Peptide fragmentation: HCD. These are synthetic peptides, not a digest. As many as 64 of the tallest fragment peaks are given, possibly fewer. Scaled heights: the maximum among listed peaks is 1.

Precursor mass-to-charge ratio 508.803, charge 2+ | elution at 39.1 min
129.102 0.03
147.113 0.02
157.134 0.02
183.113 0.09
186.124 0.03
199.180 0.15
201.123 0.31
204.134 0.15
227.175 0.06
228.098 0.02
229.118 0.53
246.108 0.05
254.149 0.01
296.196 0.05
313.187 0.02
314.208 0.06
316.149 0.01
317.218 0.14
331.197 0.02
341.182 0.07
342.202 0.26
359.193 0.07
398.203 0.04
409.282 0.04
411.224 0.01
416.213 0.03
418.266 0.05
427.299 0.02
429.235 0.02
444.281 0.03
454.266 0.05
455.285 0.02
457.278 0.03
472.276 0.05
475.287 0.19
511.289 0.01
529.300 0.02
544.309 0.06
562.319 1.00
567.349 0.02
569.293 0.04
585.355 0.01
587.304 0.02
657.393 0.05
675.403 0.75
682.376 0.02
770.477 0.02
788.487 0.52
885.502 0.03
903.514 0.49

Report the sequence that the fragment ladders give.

Precursor (2+) at m/z 508.803: neutral mass 1015.591 Da.

y ions, from the C-terminus, starting at water plus a proton (19.018):
y1 147.113: +128.095 = K
y2 204.134: +57.021 = G
y3 317.218: +113.084 = L/I
y4 418.266: +101.048 = T
y5 475.287: +57.021 = G
y6 562.319: +87.032 = S
y7 675.403: +113.084 = L/I
y8 788.487: +113.084 = L/I
y9 903.514: +115.027 = D
The gap from the last y ion to the whole peptide (MH+) is 113.08, which corresponds to L/I

Reading from the N-terminal end, the b series starts at a proton (1.007):
b2 229.118: +228.111 = a gap that fits D + L/I, or E + V, or M + P (order open)
b3 342.202: +113.084 = L/I
b4 455.285: +113.083 = L/I

IDIISGTLGK, calculated mass 1015.591 Da, is the peptide that was matched. Caveat: nothing in these steps tells L from I.

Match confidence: very strong, 99%
Identified fragments: 147.113 = y1, 204.134 = y2, 317.218 = y3, 418.266 = y4, 475.287 = y5, 562.319 = y6, 675.403 = y7, 788.487 = y8, 903.514 = y9, 229.118 = b2, 342.202 = b3, 455.285 = b4, 129.102 = y1-H2O, 186.124 = y2-H2O, 457.278 = y5-H2O, 544.309 = y6-H2O, 657.393 = y7-H2O, 770.477 = y8-H2O, 885.502 = y9-H2O, 682.376 = b7-H2O, 201.123 = a2, 314.208 = a3, 199.180 = II-CO internal, 227.175 = II internal, 228.098 = SGT-H2O internal, 246.108 = SGT internal, 359.193 = ISGT internal, 429.235 = DIIS internal